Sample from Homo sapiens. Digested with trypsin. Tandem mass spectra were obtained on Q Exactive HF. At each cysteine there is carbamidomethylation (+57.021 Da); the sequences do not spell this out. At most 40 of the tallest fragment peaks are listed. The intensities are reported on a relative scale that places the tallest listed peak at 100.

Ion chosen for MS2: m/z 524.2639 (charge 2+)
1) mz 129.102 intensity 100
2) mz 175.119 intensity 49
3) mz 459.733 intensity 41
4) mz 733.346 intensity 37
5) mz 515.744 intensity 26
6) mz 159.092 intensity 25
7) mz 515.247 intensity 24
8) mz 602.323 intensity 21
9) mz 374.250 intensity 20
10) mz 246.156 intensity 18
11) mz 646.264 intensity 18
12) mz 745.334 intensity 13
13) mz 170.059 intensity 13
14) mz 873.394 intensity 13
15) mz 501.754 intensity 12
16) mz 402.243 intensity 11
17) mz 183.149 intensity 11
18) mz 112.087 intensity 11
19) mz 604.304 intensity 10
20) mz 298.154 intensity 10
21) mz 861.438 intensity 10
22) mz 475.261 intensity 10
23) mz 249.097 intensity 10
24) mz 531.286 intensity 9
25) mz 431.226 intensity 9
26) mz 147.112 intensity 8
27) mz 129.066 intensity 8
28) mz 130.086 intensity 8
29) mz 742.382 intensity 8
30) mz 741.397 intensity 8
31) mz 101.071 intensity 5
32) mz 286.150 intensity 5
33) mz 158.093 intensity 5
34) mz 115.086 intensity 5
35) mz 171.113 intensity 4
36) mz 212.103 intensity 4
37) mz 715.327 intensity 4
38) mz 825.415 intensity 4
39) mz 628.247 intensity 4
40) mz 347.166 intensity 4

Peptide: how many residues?
8 amino acid residues.

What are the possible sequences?
* WKEEKGDR	99%

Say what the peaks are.
y1+ +R 175.12
y3+ +GD 347.17
y4+ +K 475.26
y5+ +E 604.30
y6+ +E 733.35
y7+ +K 861.44
y7++ 431.23
y1-NH3+ 158.09
b2-NH3+ 298.15
imm. R-NH3 112.09
imm. W 159.09

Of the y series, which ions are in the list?
y1, y3, y4, y5, y6 and y7.